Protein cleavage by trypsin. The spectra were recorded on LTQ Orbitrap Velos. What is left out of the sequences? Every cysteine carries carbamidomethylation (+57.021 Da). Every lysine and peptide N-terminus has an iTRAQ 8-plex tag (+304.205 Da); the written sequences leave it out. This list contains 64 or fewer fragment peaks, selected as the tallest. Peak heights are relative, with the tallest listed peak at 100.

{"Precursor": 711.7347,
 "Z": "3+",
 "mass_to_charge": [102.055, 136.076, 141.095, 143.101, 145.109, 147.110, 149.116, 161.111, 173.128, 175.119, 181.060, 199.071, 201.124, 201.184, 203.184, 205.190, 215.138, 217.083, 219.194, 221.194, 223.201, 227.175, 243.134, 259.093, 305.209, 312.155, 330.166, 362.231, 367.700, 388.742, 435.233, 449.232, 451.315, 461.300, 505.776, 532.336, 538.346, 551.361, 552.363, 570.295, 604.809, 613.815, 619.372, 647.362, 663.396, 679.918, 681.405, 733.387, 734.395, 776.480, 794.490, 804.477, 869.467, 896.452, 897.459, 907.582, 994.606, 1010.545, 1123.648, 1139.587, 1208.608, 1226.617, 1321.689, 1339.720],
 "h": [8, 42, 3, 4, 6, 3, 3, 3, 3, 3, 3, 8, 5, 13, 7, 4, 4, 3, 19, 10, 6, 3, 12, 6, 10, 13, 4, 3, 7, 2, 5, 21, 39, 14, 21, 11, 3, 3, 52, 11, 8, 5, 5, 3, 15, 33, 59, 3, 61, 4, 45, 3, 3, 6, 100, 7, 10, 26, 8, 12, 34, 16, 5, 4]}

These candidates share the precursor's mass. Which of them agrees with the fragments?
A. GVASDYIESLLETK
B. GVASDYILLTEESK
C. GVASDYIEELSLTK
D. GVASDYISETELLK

A, which is GVASDYIESLLETK.

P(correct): 99%
Fragment assignments: 451.315 -> y1, 552.363 -> y2, 681.405 -> y3, 794.490 -> y4, 907.582 -> y5, 994.606 -> y6, 1123.648 -> y7, 362.231 -> b1, 461.300 -> b2, 532.336 -> b3, 619.372 -> b4, 734.395 -> b5, 897.459 -> b6, 1010.545 -> b7, 1139.587 -> b8, 1226.617 -> b9, 663.396 -> y3-H2O, 776.480 -> y4-H2O, 388.742 -> y4-H2O++, 1208.608 -> b9-H2O, 1321.689 -> b10-H2O, 869.467 -> a6, 173.128 -> internal-SL-CO, 199.071 -> internal-ES-H2O, 201.124 -> internal-SL, 215.138 -> internal-IE-CO, 217.083 -> internal-ES, 227.175 -> internal-LL, 243.134 -> internal-IE, 312.155 -> internal-IES-H2O, 330.166 -> internal-IES, 102.055 -> immonium E, 136.076 -> immonium Y, 305.209 -> cleaved tag